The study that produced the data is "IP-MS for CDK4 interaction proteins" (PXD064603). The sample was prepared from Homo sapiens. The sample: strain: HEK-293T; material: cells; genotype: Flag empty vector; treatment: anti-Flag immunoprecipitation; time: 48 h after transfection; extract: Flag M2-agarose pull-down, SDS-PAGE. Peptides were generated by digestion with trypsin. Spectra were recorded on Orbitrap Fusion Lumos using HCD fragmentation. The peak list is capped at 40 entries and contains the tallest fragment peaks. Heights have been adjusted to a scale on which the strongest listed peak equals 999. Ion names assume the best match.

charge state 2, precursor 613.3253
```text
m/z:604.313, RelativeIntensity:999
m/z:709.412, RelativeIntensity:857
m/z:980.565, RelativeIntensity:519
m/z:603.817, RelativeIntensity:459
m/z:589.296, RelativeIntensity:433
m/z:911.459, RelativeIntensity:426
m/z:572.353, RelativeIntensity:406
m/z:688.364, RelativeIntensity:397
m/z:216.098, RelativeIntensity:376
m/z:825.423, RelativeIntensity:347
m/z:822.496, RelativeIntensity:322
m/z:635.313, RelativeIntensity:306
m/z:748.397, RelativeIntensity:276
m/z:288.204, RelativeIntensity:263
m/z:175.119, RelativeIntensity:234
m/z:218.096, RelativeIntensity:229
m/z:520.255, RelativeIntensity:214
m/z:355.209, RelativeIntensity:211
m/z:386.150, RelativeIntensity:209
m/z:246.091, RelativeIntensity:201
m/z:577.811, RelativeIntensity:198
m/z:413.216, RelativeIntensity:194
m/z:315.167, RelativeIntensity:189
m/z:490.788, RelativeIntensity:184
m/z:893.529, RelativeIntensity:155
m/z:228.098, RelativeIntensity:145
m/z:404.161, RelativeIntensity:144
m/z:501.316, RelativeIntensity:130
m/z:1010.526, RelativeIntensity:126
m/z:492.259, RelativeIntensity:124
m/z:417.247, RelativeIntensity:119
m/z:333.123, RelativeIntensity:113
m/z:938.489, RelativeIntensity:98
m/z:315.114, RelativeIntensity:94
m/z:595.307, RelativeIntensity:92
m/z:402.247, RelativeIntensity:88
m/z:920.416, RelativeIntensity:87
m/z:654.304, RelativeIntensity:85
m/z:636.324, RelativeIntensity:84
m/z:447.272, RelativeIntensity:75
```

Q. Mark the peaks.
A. y1 (175.119), y2 (288.204), y3 (402.247), y4 (501.316), y5 (572.353), y6 (709.412), y6++ (355.209), y7 (822.496), y8 (893.529), y8++ (447.272), y9 (980.565), y9++ (490.788), y10++ (577.811), b2 (246.091), b3 (333.123), b4 (404.161), b6 (654.304), b3-H2O (315.114), b4-H2O (386.150), a2 (218.096)

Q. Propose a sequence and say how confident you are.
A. AC(+71.04)SAIHAVNLR (90%)